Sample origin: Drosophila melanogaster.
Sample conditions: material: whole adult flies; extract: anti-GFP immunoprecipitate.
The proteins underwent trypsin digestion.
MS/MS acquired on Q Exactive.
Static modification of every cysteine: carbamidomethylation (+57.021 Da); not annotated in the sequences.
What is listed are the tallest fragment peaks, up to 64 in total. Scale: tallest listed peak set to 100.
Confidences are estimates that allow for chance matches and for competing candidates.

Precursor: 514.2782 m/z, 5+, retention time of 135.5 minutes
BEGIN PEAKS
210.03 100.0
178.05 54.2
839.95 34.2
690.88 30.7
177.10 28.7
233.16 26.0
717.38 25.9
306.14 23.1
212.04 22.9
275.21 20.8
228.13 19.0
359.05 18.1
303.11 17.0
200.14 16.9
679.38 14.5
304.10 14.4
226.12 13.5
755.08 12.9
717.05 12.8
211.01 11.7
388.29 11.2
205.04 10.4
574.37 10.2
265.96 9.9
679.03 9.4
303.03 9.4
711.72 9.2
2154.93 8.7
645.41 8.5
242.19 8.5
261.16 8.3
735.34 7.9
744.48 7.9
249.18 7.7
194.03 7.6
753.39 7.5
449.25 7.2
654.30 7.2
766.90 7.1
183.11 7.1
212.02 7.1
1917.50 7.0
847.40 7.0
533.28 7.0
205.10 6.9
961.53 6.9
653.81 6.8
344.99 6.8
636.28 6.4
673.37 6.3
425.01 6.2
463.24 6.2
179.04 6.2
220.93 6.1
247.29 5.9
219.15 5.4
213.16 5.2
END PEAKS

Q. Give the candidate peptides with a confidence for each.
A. TGFINLDKPSNPSSHEVVAWIKK
Probability correct: 99%

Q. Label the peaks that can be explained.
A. 275.21 -> y2 | 306.14 -> b3 | 388.29 -> y3 | 533.28 -> b5 | 574.37 -> y4 | 645.41 -> y5 | 679.03 -> y18^3 | 690.88 -> y12^2 | 717.05 -> y19^3 | 717.38 -> y19^3+i | 744.48 -> y6 | 839.95 -> y15^2 | 961.53 -> y17^2

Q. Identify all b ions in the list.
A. b3 and b5.

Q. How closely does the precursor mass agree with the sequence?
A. With a calculated m/z of 514.2782, the error comes to +0.1 ppm.

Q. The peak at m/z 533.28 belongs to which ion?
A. What appears at m/z 533.28 is b5, namely the first 5 residues (TGFIN), charge 1+.